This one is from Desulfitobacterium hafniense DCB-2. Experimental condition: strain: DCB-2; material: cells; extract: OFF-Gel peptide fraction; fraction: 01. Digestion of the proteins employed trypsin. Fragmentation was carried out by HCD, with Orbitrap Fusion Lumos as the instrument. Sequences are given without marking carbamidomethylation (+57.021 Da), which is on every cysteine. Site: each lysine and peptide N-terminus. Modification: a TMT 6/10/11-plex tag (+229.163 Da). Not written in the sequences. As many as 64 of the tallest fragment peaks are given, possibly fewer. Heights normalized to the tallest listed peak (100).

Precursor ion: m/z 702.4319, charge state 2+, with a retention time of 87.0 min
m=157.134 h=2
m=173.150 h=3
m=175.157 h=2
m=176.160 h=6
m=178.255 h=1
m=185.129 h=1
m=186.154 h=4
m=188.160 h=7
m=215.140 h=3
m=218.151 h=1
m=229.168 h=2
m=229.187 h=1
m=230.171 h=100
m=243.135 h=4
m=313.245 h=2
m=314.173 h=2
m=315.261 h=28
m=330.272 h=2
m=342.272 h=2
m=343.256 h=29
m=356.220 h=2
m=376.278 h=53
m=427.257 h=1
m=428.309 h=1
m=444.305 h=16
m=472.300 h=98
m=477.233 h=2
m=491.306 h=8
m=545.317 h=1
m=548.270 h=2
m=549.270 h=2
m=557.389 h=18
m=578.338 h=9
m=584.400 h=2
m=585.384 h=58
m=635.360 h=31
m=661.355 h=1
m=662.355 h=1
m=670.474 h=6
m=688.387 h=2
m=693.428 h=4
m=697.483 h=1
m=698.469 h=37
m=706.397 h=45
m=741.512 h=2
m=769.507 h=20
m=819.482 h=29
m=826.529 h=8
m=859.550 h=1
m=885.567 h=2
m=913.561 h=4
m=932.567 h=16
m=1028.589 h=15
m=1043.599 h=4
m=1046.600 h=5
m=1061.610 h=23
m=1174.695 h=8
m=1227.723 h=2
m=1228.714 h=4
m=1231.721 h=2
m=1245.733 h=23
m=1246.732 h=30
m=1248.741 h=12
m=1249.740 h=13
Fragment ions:
mz,ion
376.278,y1
491.306,y2
578.338,y3
635.360,y4
706.397,y5
819.482,y6
932.567,y7
1061.610,y8
343.256,b1
472.300,b2
585.384,b3
698.469,b4
769.507,b5
826.529,b6
913.561,b7
1028.589,b8
688.387,y5-H2O
1043.599,y8-H2O
315.261,a1
444.305,a2
557.389,a3
670.474,a4
741.512,a5
885.567,a7
693.428,precursor-H2O 2+
157.134,int. IA-CO
185.129,int. IA
215.140,int. EI-CO
243.135,int. EI
356.220,int. EII
427.257,int. EIIA
230.171,cleaved tag
ID: IEIIAGSDK (near certain, 99%)
Molecular formula: C57[13C]8H112N12[15N]2O19
Explained intensity: 82%
Cleavages seen: 8 of 8
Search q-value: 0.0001
Stretches of unproven order: none